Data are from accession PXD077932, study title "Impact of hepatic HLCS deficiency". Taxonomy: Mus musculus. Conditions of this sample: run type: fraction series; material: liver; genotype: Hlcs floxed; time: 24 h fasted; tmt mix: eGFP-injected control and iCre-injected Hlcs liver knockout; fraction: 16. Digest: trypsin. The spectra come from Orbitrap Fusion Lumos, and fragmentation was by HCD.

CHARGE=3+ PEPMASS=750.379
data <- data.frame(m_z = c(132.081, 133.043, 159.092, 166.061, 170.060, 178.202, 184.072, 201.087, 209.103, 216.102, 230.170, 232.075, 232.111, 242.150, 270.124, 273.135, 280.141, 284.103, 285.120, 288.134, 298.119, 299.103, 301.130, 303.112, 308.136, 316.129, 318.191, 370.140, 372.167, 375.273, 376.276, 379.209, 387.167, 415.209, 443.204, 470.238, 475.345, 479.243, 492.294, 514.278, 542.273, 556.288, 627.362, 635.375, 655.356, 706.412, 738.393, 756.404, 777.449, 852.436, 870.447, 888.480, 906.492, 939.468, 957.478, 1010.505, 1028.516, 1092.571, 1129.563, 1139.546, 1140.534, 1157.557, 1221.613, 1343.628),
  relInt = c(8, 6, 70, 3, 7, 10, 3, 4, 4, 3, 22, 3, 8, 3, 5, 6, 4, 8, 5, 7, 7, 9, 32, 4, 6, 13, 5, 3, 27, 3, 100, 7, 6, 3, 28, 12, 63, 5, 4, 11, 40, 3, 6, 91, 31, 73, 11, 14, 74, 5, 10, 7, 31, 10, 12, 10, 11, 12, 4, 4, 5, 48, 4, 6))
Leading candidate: YHAAVLTNSAEWEAAC(+57.02)VK(+229.16)
Certainty: secure, 99%
Share of listed intensity explained: 91%
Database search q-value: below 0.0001
Measured neutral mass: 2248.115 Da
Order taken from the database: Y1-H2
Annotation:
376.276,y1
635.375,y3
777.449,y5
706.412,y4
159.092,W immonium
475.345,y2
1157.557,b11
542.273,b5
301.130,b2
906.492,y6
655.356,b6
443.204,b4
372.167,b3
230.170,intact tag
756.404,b7
316.129,EW internal
1092.571,y7
470.238,b9-H2O 2+
957.478,b9
1028.516,b10
738.393,b7-H2O
514.278,a5
1010.505,b10-H2O
870.447,b8
888.480,y6-H2O
379.209,HAAV internal
298.119,EW-H2O internal
288.134,EW-CO internal
273.135,a2
627.362,a6
387.167,AEW internal
1343.628,b12
133.043,C(cam) immonium
1140.534,b11-NH3
479.243,b9 2+
852.436,b8-H2O
318.191,y3 2+
1129.563,a11
280.141,HAA internal
201.087,AE internal
1139.546,b11-H2O
1221.613,y8
303.112,AAC(+57.02) internal
209.103,HA internal
232.075,AC(+57.02) internal
242.150,AAV internal
415.209,a4